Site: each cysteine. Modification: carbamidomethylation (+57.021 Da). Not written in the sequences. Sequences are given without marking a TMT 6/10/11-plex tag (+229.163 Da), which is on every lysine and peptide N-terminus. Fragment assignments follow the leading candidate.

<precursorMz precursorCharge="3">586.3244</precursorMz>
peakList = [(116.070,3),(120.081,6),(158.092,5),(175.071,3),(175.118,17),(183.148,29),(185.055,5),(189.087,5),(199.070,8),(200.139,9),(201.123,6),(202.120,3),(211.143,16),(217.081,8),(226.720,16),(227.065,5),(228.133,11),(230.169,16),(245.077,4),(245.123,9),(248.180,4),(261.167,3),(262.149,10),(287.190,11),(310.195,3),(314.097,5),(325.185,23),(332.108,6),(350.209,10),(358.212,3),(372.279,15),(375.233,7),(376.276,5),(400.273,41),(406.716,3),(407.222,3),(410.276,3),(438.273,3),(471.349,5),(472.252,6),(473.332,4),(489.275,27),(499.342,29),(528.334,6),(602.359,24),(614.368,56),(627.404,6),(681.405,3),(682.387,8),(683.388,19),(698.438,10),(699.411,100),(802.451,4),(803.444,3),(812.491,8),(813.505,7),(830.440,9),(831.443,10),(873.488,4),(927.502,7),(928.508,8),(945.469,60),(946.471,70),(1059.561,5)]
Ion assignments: y(1)-NH3 (158.092), y(1) (175.118), internal LP-CO (183.148), internal SE-CO (189.087), internal SE-H2O (199.070), internal LN-CO (200.139), internal IS (201.123), internal LP (211.143), internal SE (217.081), internal ED-H2O (227.065), internal LN (228.133), cleaved tag (230.169), internal ED (245.077), y(2)-NH3 (245.123), y(2) (262.149), b(1) (287.190), internal DSE-H2O (314.097), internal PLN (325.185), internal DSE (332.108), y(6)^2 (350.209), a(2) (372.279), y(3) (375.233), b(2) (400.273), internal LPLN (438.273), a(3) (471.349), y(4)-NH3 (472.252), y(4) (489.275), b(3) (499.342), y(5) (602.359), b(4) (614.368), y(6)-H2O (681.405), y(6)-NH3 (682.387), b(5)-H2O (683.388), y(6) (699.411), a(6) (802.451), a(6)+i (803.444), y(7) (812.491), y(7)+i (813.505), b(6) (830.440), b(7) (945.469), b(7)+i (946.471)
Interpretation: GIVDSEDLPLNISR - confident, 99%
Chemical formula: C73[13C]4H130N19[15N]O26; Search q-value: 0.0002; Precursor neutral mass: 1755.951 Da; Residues whose order the peaks leave open: S5-E6

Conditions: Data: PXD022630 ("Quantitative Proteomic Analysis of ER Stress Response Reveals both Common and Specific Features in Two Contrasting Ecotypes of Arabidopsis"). Species: Arabidopsis thaliana. Recorded for this sample: material: whole seedlings. Proteins were proteolysed with trypsin. Recorded with HCD fragmentation (instrument: Q Exactive).